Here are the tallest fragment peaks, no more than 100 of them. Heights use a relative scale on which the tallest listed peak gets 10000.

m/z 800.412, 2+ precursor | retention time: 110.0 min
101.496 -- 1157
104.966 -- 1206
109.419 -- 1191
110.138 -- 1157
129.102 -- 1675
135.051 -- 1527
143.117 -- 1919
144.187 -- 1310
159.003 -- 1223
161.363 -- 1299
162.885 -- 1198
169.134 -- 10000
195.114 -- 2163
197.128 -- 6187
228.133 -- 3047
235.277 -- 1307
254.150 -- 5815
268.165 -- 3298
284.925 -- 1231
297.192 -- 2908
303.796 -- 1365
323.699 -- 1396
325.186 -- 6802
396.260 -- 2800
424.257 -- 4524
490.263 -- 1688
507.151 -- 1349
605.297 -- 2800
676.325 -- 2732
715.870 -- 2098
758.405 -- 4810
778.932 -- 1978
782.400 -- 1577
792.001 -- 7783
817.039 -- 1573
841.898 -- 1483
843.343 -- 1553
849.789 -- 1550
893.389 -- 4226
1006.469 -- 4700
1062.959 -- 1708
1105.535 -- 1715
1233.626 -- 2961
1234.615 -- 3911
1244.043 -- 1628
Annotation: 129.10 y1-H2O, 143.12 a2, 228.13 int(VGA), 254.15 int(PVG), 268.17 b3, 325.19 int(PVGA), 396.26 a5, 424.26 b5, 490.26 y5, 605.30 y6, 676.33 y7, 893.39 y9, 1006.47 y10, 1105.54 y11
Putative peptide: GLPVGAVINCADNTGAK
Reliability: high, 99%
Molecular formula: C67H114N20O23S; Cleavages seen: 8 of 16; Protein match: Large ribosomal subunit protein uL14 (RPL23, P62829); Order not shown by the fragments: G1-P3, V4-G5, N9-C10, N13-K17

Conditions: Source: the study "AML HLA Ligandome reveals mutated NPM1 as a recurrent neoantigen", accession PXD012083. Sample organism: Homo sapiens. Conditions of this sample: material: peripheral blood mononuclear cells; clinical group: acute myeloid leukemia; extract: HLA-bound peptides (immunoprecipitation). The spectra come from peptides that were not subjected to protease digestion. How were the ions fragmented? By HCD.